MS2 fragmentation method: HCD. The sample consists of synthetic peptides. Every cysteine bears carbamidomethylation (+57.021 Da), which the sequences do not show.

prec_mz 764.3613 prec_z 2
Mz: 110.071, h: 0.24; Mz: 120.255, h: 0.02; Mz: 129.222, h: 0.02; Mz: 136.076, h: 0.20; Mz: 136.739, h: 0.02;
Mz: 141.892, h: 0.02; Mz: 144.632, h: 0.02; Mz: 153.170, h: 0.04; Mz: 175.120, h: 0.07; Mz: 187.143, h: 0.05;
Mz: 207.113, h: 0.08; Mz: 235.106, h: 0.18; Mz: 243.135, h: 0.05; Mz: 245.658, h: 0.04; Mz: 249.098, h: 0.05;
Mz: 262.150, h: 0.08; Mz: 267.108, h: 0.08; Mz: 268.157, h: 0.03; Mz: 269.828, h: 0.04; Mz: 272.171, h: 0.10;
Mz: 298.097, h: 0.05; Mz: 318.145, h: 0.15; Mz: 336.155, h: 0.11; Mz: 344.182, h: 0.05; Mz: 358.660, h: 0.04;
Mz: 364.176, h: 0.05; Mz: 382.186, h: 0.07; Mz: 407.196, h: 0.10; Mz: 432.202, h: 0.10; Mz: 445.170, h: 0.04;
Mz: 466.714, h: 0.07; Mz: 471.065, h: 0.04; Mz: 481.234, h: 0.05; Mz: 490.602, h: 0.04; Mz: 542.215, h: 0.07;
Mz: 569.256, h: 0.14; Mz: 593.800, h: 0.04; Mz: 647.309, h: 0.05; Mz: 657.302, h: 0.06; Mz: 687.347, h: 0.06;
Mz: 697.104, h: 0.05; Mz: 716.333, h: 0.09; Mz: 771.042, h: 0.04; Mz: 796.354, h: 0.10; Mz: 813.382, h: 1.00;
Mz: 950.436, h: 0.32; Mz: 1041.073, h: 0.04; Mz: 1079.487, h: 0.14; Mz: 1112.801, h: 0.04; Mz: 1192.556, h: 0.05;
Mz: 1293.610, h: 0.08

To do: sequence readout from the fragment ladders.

The precursor ion (m/z 764.3613, charge 2+) has a neutral mass of 1526.708 Da.

y series (read from the C-terminus; start 19.018, water plus a proton):
y1 175.120: +156.102 = R
y2 272.171: +97.051 = P
y3 432.202: +160.031 = C(+57.02)
y4 569.256: +137.054 = H
y5 716.333: +147.077 = F
y6 813.382: +97.049 = P
y7 950.436: +137.054 = H
y8 1079.487: +129.051 = E
y9 1192.556: +113.069 = L/I
y10 1293.610: +101.054 = T
From the end of the y ladder to the whole peptide (MH+): 234.11 = possibly A + Y, or F + S, or H + P (order not shown)

b ions: N-terminus first, starting mass one proton (1.007):
b2 235.106: +234.099 = possibly A + Y, or F + S, or H + P (order not shown)
b3 336.155: +101.049 = T

Reading, N- to C-terminus: <gap 234.099>TLEHPFHCPR (unresolved stretches are given as masses). Leu and Ile weigh the same, so both are written L.

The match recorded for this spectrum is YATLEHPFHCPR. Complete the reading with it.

The gap of 234.099 is YA, calculated 234.100.
Calculated mass 1526.709 Da; observed 1526.708 Da.

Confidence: almost certain
Explained peaks: y1 +R 175.120; y2 +P 272.171; y3 +C 432.202; y4 +H 569.256; y5 +F 716.333; y6 +P 813.382; y6++ 407.196; y7 +H 950.436; y8 +E 1079.487; y9 +L 1192.556; y10 +T 1293.610; y10++ 647.309; b2 +YA 235.106; b3 +T 336.155; y6-NH3 796.354; b3-H2O 318.145; a2 207.113; internal-LE 243.135; internal-EH-H2O 249.098; internal-EH 267.108; internal-HC 298.097; internal-TLE 344.182; internal-HPF 382.186; internal-PFHC 542.215; imm H 110.071; imm Y 136.076